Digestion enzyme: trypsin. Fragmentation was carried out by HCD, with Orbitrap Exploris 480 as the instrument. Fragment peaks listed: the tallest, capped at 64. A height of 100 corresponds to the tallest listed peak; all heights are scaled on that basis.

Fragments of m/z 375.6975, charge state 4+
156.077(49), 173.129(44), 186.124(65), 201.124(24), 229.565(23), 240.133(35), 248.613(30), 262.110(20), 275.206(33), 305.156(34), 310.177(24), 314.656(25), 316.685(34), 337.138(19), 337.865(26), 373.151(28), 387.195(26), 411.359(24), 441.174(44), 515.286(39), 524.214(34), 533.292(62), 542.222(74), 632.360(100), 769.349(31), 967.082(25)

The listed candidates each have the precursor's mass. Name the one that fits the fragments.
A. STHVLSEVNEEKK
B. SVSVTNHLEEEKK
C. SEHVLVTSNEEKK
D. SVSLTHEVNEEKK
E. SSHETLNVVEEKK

Selected: E, SSHETLNVVEEKK.

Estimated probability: 0.99
Assignments: 275.206 y2 | 316.685 y5^2 | 441.174 b4 | 515.286 y4-18 | 524.214 b5-18 | 533.292 y4 | 542.222 b5 | 632.360 y5 | 769.349 b7